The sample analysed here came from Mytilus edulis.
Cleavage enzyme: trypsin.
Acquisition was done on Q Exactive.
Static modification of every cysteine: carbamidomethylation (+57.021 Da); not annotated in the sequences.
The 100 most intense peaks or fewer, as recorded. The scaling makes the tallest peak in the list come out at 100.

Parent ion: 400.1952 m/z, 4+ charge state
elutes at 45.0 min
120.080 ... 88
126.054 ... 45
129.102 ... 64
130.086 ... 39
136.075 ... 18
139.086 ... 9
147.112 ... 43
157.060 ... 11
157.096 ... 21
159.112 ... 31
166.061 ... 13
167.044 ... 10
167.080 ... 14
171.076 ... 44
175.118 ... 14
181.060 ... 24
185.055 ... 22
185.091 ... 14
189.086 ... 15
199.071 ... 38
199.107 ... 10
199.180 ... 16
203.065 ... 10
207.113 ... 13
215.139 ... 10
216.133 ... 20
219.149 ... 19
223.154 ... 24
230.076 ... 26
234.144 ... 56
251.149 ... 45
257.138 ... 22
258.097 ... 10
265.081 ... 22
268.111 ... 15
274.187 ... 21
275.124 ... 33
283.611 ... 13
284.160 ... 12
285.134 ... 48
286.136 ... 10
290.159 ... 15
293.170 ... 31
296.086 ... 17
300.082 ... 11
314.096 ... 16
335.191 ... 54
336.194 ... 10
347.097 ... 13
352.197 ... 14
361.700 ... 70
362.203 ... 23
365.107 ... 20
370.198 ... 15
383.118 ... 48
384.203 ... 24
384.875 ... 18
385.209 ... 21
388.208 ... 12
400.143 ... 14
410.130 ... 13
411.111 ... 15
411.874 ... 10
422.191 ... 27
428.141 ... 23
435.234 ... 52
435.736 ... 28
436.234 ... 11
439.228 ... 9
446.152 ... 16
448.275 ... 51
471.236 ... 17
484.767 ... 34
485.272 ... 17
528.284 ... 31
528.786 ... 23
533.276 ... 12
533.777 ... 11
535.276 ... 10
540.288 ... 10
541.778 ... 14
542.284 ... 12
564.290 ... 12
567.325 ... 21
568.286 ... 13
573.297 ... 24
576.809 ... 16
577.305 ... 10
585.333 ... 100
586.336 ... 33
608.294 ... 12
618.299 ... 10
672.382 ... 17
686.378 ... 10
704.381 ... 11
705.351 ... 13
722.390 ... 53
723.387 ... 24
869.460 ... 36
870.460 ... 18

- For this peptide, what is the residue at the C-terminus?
  Lysine, i.e. K.

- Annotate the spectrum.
  147.112 is y1 +K, 234.144 is y2 +S, 335.191 is y3 +T, 448.275 is y4 +L, 585.333 is y5 +H, 293.170 is y5^2, 722.390 is y6 +H, 361.700 is y6^2, 869.460 is y7 +F, 435.234 is y7^2, 484.767 is y8^2 +V, 528.284 is y9^2 +S, 576.809 is y10^2 +P, 384.875 is y10^3, 446.152 is b4, 129.102 is y1-18, 130.086 is y1-17, 216.133 is y2-18, 567.325 is y5-18, 704.381 is y6-18, 199.071 is b2-18, 314.096 is b3-18, 428.141 is b4-18, 189.086 is a2, 157.096 is internal PS-28, 167.080 is internal PS-18, 185.055 is internal SD-18, 185.091 is internal PS, 203.065 is internal SD, 215.139 is internal LT, 223.154 is internal HL-28, 230.076 is internal DN, 251.149 is internal HL, 257.138 is internal FH-28, 275.124 is internal HH, 284.160 is internal PSV, 285.134 is internal FH, 352.197 is internal HLT, 384.203 is internal VFH, 388.208 is internal HHL, 422.191 is internal FHH, 439.228 is internal HLTS, 471.236 is internal SVFH, 535.276 is internal FHHL, 568.286 is internal PSVFH, 120.080 is imm. F, 286.136 is internal FH iso1, 336.194 is y3 iso1, 362.203 is y6^2 iso1, 385.209 is y10^3 iso1, 435.736 is y7^2 iso1, 436.234 is y7^2 iso2, 485.272 is y8^2 iso1, 528.786 is y9^2 iso1, 577.305 is y10^2 iso1, 586.336 is y5 iso1, 723.387 is y6 iso1, 870.460 is y7 iso1

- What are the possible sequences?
  #1 ESDNPSVFHHLTSK 0.99

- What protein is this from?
  Copper amine oxidase catalytic domain-containing protein (MEDL_40113, A0A8S3T9J3), residues 63 to 76.